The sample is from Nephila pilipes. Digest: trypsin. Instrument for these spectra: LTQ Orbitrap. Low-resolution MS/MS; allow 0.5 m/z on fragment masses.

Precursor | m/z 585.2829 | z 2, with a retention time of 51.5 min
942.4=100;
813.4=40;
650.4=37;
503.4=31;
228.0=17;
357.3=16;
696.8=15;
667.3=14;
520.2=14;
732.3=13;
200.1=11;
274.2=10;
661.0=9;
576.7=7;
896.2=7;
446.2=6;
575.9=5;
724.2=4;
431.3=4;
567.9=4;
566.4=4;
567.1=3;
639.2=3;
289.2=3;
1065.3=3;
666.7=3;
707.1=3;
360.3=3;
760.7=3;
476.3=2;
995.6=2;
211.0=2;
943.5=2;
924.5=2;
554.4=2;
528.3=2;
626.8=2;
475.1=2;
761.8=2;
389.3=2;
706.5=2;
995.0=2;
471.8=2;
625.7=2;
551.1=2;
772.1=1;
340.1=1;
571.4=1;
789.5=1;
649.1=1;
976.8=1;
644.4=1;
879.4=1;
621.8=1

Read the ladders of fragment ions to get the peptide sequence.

The neutral mass calculated from the precursor m/z 585.2829 and charge 2+ is 1168.551 Da.

Take water plus a proton (19.018) as the start and read the y series from the C-terminus:
y2 274.2: +255.2 = a gap (could be R + V, in either order)
y4 446.2: +172.0 = a gap (could be A + T, or D + G, in either order)
y5 503.4: +57.2 = G
y6 650.4: +147.0 = F
y7 813.4: +163.0 = Y
y8 942.4: +129.0 = E
The gap from the last y ion to the whole peptide (MH+) is 227.2, which corresponds to a gap (could be A + R, or K/Q + V, or L/I + N, in either order)

Start at 1.007 (a proton) and follow the b series from the N-terminus:
b2 228.0: +227.0 = a gap (could be A + R, or K/Q + V, or L/I + N, in either order)
b3 357.3: +129.3 = E
b4 520.2: +162.9 = Y
b5 667.3: +147.1 = F
b6 724.2: +56.9 = G
b8 896.2: +172.0 = a gap (could be A + T, or D + G, in either order)
b9 995.6: +99.4 = V
Step from the final b ion to the whole peptide (MH+ - H2O): 155.9 = R

Together the steps give <227.0>EYFG<172.0>VR, with each open stretch written as its mass.

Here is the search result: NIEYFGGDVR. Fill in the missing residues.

227.0: NI, 227.127 by calculation
172.0: GD, 172.048 by calculation
Its calculated mass is 1168.551 Da, and the precursor gives 1168.551.

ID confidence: almost certain, 99%
Assigned peaks: 200.1 is a2; 211.0 is b2-NH3; 228.0 is b2; 274.2 is y2; 357.3 is b3; 446.2 is y4; 503.4 is y5; 520.2 is b4; 650.4 is y6; 667.3 is b5; 707.1 is b6-NH3; 724.2 is b6; 813.4 is y7; 896.2 is b8; 924.5 is y8-H2O; 942.4 is y8; 943.5 is y8+i; 995.6 is b9